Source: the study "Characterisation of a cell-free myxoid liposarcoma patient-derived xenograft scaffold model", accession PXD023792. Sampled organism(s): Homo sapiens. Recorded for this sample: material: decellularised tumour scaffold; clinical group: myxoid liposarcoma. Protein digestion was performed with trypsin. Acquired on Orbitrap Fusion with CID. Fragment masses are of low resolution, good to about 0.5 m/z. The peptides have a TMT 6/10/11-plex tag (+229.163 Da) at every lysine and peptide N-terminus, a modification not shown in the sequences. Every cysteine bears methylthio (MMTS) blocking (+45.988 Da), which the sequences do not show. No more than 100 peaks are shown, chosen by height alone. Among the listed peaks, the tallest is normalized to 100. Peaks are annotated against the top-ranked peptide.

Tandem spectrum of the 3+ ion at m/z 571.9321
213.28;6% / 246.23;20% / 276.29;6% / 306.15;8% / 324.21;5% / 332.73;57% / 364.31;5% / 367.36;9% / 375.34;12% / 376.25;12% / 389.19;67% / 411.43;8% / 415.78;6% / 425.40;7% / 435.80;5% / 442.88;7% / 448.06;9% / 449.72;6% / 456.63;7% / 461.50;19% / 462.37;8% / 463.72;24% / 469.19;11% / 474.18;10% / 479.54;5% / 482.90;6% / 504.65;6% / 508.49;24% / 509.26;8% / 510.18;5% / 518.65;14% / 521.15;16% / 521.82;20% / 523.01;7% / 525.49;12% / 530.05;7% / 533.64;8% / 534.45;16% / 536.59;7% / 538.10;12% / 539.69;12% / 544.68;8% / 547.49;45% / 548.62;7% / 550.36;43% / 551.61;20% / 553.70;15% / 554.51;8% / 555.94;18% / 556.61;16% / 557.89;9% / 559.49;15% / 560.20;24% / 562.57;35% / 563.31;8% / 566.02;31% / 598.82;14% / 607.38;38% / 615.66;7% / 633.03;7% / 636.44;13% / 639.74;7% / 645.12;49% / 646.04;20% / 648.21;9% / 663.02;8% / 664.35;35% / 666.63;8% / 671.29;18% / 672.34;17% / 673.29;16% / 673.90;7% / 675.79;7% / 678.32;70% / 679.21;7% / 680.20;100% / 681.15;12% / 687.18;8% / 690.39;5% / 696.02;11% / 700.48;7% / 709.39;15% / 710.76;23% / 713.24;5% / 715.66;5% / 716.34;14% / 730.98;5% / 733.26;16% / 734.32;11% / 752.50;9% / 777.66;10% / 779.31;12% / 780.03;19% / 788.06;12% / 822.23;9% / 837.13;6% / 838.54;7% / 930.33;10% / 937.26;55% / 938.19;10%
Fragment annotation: 324.21: y(2); 937.26: y(7); 469.19: y(7)^2; 367.36: b(1); 664.35: b(4); 332.73: b(4)^2; 777.66: b(5); 389.19: b(5)^2; 463.72: b(6)^2; 645.12: b(9)^2; 696.02: b(10)^2; 636.44: b(9)-H2O^2 or a(4); 566.02: p-H2O^3; 938.19: y(7) iso1
Peptide: HLALLCDTM[Oxidation]TCR
Certainty: 98%
Alternative assignments: n/a
Calculated monoisotopic mass: 1712.7743 Da; Bonds covered: 6 of 11; Observed mass: 1712.774 Da; Order not shown by the fragments: L2-L4, D7-M9, C11-R12